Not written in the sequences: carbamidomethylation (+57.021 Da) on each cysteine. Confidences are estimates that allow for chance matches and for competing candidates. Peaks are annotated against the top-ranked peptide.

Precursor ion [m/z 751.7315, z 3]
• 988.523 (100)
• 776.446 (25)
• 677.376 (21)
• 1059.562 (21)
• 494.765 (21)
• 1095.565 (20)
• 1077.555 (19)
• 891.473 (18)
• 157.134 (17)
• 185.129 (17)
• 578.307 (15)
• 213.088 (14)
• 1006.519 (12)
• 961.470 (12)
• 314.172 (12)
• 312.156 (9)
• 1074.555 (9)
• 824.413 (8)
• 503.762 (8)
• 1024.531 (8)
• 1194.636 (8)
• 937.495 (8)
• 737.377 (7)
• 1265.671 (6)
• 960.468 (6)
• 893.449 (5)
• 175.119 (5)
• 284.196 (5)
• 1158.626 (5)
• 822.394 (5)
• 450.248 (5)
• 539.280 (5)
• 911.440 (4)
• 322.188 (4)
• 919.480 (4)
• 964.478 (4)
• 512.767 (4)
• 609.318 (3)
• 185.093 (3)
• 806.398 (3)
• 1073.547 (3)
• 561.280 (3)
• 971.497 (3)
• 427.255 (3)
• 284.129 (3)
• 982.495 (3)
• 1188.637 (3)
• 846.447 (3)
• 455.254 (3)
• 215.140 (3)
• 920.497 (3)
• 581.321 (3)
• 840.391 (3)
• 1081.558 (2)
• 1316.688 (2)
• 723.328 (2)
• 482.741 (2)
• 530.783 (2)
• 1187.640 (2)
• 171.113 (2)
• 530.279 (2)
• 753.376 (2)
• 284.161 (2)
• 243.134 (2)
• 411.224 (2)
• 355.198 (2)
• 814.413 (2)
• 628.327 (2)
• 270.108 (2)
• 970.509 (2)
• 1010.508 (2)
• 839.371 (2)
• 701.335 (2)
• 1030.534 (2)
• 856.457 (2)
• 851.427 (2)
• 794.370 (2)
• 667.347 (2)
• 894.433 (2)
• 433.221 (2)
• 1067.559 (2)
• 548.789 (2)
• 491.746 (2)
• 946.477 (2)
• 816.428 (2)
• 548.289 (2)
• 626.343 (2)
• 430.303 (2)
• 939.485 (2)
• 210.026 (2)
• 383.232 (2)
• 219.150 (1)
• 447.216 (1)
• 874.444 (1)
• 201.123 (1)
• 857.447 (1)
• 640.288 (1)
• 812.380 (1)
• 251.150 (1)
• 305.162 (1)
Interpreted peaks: [(175.119, "y1+ +R"), (322.188, "y2+ +F"), (450.248, "y3+ +Q"), (578.307, "y4+ +Q"), (677.376, "y5+ +V"), (776.446, "y6+ +V"), (891.473, "y7+ +D"), (988.523, "y8+ +P"), (494.765, "y8++"), (1059.562, "y9+ +A"), (530.279, "y9++"), (1158.626, "y10+ +V"), (1316.688, "y12+ +SA"), (185.129, "b2+ +AI"), (284.196, "b3+ +V"), (609.318, "b6+ +MGH"), (305.162, "b6++"), (737.377, "b7+ +Q"), (824.413, "b8+ +S"), (937.495, "b9+ +L"), (1024.531, "b10+ +S"), (512.767, "b10++"), (1095.565, "b11+ +A"), (548.289, "b11++"), (1194.636, "b12+ +V"), (1265.671, "b13+ +A"), (433.221, "y3-NH3+"), (561.280, "y4-NH3+"), (874.444, "y7-NH3+"), (970.509, "y8-H2O+"), (971.497, "y8-NH3+"), (806.398, "b8-H2O+"), (919.480, "b9-H2O+"), (1006.519, "b10-H2O+"), (503.762, "b10-H2O++"), (1077.555, "b11-H2O+"), (539.280, "b11-H2O++"), (157.134, "a2+"), (581.321, "a6+"), (171.113, "internal-AV"), (185.093, "internal-PD-CO"), (201.123, "internal-SL"), (213.088, "internal-PD"), (312.156, "internal-PDV"), (314.172, "internal-DVV"), (411.224, "internal-PDVV"), (667.347, "internal-PDVVQQ"), (530.783, "y9++ 13C"), (548.789, "b11++ 13C")]
Assignment: AIVMGHQSLSAVAPDVVQQFR [secure, 99%]
Monoisotopic mass: 2252.1736 Da
Bonds covered: 17 of 20
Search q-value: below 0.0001
Protein match: Pre-rRNA-processing protein (FUG_LOCUS527, A0A2H3G8J1)
Organism: Gibberella zeae
Observed mass: 2252.173 Da

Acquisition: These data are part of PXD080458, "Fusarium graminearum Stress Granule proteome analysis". Sample source (organism): Fusarium graminearum. Recorded for this sample: extract: stress granule-enriched fraction. Proteins were cut into peptides with trypsin. The mass spectrometer used for acquisition was Q Exactive.